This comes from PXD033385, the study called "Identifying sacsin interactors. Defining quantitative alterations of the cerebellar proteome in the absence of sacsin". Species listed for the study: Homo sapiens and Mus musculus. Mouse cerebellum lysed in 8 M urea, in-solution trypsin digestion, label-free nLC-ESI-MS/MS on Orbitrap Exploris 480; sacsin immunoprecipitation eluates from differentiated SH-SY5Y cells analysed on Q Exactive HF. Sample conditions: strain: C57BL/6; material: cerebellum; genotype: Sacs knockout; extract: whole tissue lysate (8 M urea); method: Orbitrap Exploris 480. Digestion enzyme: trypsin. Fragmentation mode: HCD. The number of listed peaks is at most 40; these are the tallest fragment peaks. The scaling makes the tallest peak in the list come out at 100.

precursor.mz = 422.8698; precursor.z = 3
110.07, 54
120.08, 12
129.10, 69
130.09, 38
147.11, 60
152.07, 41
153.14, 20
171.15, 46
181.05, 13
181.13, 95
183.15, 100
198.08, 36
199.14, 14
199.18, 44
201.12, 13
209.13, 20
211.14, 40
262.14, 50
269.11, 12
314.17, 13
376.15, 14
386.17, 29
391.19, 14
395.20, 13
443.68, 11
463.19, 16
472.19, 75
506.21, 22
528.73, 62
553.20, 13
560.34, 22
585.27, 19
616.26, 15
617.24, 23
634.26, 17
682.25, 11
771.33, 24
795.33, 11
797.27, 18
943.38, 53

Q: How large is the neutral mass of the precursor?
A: The calculation (m/z − 1.00728) × 3 returns 1265.588 Da.

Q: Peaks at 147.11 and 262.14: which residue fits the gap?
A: The gap amounts to 115.03; the matching residue is aspartate (D) at residue mass 115.03.

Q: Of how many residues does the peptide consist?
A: It has 11 residues.

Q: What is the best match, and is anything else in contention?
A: PLIGDHQDEDK [0.99]

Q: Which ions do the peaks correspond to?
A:
m/z 110.07: immonium H
m/z 129.10: y1-H2O
m/z 130.09: y1-NH3
m/z 147.11: y1
m/z 183.15: a2
m/z 211.14: b2
m/z 262.14: y2
m/z 386.17: y6^2
m/z 391.19: y3
m/z 443.68: y7^2
m/z 463.19: y8-H2O^2
m/z 472.19: y8^2
m/z 506.21: y4
m/z 528.73: y9^2
m/z 585.27: y10^2
m/z 616.26: y5-H2O
m/z 617.24: y5-NH3
m/z 634.26: y5
m/z 771.33: y6
m/z 943.38: y8